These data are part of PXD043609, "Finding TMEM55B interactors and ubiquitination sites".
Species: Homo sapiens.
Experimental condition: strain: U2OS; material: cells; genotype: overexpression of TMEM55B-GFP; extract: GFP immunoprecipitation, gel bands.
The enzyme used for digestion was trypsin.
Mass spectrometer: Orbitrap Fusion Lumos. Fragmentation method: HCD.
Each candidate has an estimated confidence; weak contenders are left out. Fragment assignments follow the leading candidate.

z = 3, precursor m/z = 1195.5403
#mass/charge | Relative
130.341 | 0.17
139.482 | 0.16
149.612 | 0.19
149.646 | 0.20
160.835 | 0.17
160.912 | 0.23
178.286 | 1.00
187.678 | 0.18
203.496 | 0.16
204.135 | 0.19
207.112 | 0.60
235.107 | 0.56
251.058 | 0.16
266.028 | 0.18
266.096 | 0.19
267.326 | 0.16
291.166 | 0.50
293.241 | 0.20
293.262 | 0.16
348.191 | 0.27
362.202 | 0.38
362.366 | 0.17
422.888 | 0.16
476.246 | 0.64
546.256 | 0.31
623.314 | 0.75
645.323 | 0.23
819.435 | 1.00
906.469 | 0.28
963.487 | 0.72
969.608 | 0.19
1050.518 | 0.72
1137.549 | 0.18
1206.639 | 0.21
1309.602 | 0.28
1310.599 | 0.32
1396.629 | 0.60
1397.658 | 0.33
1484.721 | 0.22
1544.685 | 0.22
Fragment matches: 204.135 y2; 291.166 y3; 362.202 y4; 476.246 y5; 623.314 y6; 819.435 y8; 906.469 y9; 963.487 y10; 1050.518 y11; 1137.549 y12; 1309.602 y14; 1396.629 y15; 235.107 b2; 348.191 b3; 546.256 b5-H2O; 645.323 b6-H2O; 1484.721 b13-H2O; 207.112 a2; 1310.599 y14 M+1
Suggested sequence: SFLSEVWNTHTLSYDTC[+57.0215]FSDGSSGSPVFNASGK (prob. 90%)
Modifications: carbamidomethylation on C17
Elemental formula: C157H226N40O55S
Monoisotopic mass: 3583.5838 Da
Mass error: +4.3 ppm
Backbone bonds with an ion: 14 of 32
Protein match: Serine protease FAM111B (FAM111B, Q6SJ93)
Position in protein: 628-660
Residues the ladder does not order: S1-F2, S4-F18, D20-G21, P26-V27, G32-K33